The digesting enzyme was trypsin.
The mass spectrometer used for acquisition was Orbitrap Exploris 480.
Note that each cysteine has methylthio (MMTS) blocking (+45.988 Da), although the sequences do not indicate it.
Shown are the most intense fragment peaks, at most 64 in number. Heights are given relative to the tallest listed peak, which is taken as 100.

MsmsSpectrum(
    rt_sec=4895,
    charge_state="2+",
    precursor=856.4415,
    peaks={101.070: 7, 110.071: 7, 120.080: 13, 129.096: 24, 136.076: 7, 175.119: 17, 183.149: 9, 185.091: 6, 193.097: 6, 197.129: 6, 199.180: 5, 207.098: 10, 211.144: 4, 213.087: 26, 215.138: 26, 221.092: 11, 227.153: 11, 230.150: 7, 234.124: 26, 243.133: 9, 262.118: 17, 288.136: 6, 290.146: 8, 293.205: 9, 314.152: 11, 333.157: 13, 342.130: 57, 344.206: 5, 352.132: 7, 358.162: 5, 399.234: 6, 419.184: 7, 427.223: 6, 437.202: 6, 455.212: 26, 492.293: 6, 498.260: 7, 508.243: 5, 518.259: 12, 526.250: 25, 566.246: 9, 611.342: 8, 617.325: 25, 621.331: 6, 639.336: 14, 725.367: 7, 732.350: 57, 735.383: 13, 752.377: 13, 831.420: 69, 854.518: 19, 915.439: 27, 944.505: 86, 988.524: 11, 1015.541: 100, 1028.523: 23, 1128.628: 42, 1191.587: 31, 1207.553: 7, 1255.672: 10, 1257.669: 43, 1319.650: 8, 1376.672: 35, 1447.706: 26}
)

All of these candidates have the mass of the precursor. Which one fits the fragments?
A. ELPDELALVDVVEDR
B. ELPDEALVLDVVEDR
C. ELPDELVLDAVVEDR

Answer: A (ELPDELALVDVVEDR).

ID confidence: high
Peak labels: 175.119 (y1); 183.149 (LP-CO internal); 185.091 (PD-CO internal); 211.144 (LP internal); 213.087 (PD internal); 215.138 (a2); 243.133 (b2); 290.146 (y2); 342.130 (PDE internal); 358.162 (DEL internal); 419.184 (y3); 437.202 (b4-H2O); 455.212 (b4); 518.259 (y4); 526.250 (PDELA internal); 566.246 (b5-H2O); 617.325 (y5); 639.336 (PDELAL internal); 732.350 (y6); 735.383 (y13^2); 831.420 (y7); 944.505 (y8); 1015.541 (y9); 1128.628 (y10); 1257.669 (y11)